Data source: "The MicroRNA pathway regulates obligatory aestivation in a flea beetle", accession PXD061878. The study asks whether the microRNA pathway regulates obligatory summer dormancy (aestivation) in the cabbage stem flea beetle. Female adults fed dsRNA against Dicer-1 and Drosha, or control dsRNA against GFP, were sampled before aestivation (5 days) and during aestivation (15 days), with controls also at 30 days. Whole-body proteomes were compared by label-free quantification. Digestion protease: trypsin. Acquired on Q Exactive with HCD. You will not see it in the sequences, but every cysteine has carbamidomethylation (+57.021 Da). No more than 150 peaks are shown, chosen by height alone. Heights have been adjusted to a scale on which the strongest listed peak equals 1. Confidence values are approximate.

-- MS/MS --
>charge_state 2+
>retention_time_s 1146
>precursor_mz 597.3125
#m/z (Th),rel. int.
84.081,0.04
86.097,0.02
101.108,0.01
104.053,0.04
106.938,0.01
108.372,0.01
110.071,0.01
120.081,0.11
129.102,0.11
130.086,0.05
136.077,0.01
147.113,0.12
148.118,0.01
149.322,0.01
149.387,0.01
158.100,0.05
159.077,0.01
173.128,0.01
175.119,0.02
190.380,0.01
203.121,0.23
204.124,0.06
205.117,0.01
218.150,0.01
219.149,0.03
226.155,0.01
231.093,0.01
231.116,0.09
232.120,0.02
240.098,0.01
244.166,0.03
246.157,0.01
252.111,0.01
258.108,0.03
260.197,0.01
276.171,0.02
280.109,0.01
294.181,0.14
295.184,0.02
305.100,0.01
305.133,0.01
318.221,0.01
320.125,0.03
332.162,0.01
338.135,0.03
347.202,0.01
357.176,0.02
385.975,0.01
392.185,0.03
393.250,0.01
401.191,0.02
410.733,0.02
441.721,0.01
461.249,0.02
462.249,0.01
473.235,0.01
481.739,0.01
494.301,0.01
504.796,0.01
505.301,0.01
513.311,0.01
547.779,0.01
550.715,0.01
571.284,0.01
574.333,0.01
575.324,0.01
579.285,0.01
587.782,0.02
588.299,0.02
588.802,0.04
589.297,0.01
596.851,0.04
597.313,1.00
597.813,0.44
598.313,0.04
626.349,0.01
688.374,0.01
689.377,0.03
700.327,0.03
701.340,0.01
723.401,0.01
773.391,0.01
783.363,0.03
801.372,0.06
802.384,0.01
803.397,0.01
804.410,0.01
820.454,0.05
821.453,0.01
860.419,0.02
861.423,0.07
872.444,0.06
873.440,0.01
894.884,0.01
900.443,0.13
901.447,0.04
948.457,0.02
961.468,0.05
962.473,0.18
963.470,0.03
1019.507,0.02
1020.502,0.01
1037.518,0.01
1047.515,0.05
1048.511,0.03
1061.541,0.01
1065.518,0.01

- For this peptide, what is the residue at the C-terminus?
  Lysine, written K.

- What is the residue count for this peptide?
  Length: 10 residues.

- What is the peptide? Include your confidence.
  {"RVGEEETVFK": "99%"}

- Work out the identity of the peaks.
  - y(1), 147.113
- y(2), 294.181
- y(3), 393.250
- y(4), 494.301
- y(9), 1037.518
- b(5), 571.284
- b(6), 700.327
- b(7), 801.372
- b(7)++, 401.191
- b(8), 900.443
- b(9), 1047.515
- y(1)-H2O, 129.102
- y(1)-NH3, 130.086
- y(2)-H2O, 276.171
- y(9)-H2O, 1019.507
- b(7)-H2O, 783.363
- b(7)-H2O++, 392.185
- b(8)-H2O++, 441.721
- a(8), 872.444
- parent-NH3++, 588.802
- parent++, 597.313
- immonium K-NH3, 84.081
- immonium K, 101.108
- immonium F, 120.081
- y(1) isotope, 148.118
- y(2) isotope, 295.184
- parent++ isotope, 597.813
- parent++ 2nd isotope, 598.313
- a(8) isotope, 873.440
- b(8) isotope, 901.447
- y(9)-H2O isotope, 1020.502
- b(9) isotope, 1048.511

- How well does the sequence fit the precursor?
  The mass error is +1.4 ppm, as the calculated m/z is 597.3117.

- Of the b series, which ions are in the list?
  b5, b6, b7, b8 and b9.

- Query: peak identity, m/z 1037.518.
  That's y(9) at m/z 1037.518, in other words the last 9 residues (VGEEETVFK), charge 1+.

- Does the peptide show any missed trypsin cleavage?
  1 in total, after R1.